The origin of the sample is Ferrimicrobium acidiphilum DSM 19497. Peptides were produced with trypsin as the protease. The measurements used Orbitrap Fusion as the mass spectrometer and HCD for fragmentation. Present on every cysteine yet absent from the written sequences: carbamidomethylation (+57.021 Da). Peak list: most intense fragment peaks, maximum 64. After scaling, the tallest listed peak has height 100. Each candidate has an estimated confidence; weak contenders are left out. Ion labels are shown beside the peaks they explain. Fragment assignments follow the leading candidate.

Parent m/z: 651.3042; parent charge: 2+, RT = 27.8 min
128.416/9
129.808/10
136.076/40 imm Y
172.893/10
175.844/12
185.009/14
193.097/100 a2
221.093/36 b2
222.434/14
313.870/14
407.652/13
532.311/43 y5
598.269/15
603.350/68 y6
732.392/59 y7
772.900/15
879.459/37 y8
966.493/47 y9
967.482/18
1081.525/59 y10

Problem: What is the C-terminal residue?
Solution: K, lysine.

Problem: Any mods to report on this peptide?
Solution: Yes, it bears deamidation on Q6.

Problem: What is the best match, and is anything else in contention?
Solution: GYDSFQ[Deamidated]AGTNLK (confidence 0.99)